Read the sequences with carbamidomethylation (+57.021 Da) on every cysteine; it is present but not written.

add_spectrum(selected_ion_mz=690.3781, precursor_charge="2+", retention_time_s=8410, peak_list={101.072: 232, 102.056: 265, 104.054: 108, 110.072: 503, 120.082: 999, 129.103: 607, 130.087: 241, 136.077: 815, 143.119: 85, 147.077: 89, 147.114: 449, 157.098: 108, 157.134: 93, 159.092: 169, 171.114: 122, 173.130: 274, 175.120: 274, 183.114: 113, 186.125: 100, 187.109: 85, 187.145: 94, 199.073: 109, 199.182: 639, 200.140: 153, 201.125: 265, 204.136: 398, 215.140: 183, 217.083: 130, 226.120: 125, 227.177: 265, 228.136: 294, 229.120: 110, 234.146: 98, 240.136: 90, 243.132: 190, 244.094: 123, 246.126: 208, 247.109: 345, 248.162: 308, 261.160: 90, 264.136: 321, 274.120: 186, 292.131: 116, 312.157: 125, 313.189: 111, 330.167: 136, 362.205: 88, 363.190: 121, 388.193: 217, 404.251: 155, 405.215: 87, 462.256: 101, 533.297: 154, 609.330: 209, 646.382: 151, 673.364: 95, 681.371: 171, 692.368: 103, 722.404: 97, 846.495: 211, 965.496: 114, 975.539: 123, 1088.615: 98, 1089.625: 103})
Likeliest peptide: QYLESLIESIGK, 99%
Modifications: none
Elemental formula: C62H102N14O21
Calculated monoisotopic mass: 1378.7344 Da
Bonds covered: 8 of 11
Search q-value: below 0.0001
Species: Candida albicans
Annotated peaks:
ion	m/z
imm(Y)	136.077
y1-H2O	129.103
y1	147.114
y2	204.136
a2	264.136
imm(E)	102.056
y1-NH3	130.087
a1	101.072
b3-NH3	388.193
y8	846.495
b2-H2O	274.120
p-H2O²⁺	681.371
y4	404.251
y5	533.297
y6	646.382
int. LES	330.167
int. LES-H2O	312.157
y9	975.539
b2	292.131
y10 M+1	1089.625
y2-H2O	186.125
y10	1088.615
b3	405.215
y2-NH3	187.109

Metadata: Taxonomy: Candida albicans. Proteolysis: trypsin. These are HCD spectra acquired on LTQ Orbitrap Elite.